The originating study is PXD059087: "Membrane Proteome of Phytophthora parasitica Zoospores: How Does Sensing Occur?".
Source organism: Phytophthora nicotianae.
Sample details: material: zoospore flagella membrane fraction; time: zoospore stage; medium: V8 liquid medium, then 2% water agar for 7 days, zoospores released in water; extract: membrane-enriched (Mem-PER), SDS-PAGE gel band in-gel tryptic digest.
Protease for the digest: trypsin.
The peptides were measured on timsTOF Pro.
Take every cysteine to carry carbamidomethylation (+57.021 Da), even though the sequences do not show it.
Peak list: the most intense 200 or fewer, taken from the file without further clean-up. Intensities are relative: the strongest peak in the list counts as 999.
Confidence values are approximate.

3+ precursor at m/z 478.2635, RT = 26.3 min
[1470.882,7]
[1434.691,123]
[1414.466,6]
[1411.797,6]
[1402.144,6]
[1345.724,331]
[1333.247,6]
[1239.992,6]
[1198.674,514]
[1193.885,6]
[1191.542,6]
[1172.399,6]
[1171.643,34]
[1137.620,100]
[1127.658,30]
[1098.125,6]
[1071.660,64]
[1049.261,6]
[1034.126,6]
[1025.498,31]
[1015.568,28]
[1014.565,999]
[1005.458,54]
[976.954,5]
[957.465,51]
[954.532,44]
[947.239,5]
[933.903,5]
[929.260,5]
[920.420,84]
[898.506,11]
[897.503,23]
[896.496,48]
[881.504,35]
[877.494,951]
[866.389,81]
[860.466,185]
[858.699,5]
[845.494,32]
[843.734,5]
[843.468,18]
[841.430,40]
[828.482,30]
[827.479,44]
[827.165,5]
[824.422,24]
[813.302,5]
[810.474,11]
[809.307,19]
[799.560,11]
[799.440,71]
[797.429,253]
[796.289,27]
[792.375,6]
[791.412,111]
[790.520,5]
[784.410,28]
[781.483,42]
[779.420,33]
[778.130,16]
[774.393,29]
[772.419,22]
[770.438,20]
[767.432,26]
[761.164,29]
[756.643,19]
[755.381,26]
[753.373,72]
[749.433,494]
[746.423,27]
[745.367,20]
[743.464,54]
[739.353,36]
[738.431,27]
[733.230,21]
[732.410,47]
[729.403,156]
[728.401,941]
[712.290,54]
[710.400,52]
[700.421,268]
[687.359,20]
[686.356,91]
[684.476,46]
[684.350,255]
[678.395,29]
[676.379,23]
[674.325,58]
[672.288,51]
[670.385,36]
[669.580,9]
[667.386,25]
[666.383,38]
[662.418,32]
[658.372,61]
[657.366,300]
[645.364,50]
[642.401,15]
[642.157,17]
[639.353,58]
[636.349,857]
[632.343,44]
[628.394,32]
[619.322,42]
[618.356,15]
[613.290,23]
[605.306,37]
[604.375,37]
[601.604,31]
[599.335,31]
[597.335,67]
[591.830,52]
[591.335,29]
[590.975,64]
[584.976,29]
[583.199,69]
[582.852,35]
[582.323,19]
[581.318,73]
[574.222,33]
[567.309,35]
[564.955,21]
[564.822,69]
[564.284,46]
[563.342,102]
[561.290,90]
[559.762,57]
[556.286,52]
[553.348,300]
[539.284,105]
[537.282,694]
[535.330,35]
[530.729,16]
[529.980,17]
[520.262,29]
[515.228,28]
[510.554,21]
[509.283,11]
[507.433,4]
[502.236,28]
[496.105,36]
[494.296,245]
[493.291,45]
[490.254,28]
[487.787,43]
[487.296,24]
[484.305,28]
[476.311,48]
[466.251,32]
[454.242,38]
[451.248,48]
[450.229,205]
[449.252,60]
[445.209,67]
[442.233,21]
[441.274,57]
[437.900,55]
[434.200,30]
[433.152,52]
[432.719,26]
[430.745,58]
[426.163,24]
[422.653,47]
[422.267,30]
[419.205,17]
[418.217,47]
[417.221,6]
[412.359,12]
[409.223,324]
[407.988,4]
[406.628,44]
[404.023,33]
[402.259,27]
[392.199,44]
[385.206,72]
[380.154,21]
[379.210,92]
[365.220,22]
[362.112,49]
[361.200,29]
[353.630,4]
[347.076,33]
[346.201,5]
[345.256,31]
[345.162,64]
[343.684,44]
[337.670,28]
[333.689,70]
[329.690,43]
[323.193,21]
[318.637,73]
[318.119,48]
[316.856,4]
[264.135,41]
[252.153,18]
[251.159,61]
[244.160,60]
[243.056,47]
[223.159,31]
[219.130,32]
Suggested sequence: SFALHQIVQYAR
Assignment confidence: 0.99
Lower-ranked matches: none in contention
Modifications: none
Formula: C66H101N19O17
Error: +4.5 ppm
Share of listed intensity explained: 44%
Backbone bonds with an ion: 9 of 11
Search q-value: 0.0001
Measured neutral mass: 1431.769 Da
Order not fixed by the main ion series: Y10-R12
Identified fragments:
1014.565,y8
877.494,y7
636.349,y5
537.282,y4
1198.674,y10
749.433,y6
1345.724,y11
409.223,y3
684.350,b6
797.429,b7
860.466,y7-17
379.210,int. LHQ
449.252,y11(3+)
430.745,y7-17(2+)
556.286,b5
896.496,b8
732.410,y6-17
392.199,y3-17
619.322,y5-17
779.420,b7-18
1127.658,y9
591.335,y10-17(2+)
520.262,y4-17
1015.568,y8 iso1
897.503,b8 iso1
898.506,b8 iso2